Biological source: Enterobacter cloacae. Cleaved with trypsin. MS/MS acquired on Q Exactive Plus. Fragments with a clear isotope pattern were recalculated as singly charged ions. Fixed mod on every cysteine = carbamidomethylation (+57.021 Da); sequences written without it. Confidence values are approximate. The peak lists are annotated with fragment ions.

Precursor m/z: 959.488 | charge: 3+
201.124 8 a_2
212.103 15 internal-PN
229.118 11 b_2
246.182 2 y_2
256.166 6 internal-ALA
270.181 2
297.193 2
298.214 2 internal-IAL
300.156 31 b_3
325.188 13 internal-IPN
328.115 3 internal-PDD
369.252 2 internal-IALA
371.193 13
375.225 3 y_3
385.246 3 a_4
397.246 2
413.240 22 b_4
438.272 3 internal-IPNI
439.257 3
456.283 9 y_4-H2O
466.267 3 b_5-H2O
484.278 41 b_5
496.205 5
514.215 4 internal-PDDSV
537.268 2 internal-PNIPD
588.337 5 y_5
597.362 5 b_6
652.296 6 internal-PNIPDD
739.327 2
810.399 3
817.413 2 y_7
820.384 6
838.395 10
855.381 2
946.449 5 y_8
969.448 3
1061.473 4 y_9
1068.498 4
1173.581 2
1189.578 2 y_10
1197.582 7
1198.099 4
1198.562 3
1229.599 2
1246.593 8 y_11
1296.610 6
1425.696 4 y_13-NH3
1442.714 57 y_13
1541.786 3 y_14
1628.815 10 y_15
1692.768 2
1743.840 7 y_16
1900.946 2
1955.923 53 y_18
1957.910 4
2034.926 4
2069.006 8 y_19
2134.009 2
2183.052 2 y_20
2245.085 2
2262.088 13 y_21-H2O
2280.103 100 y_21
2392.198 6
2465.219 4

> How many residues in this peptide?
27 residues long.

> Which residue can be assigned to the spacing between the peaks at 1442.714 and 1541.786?
The spacing of 99.072 matches valine (V), whose residue mass is 99.068.

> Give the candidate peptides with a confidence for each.
DIALAIPNIPDDSVPVGKDENDNVEVK
Estimated probability: 0.99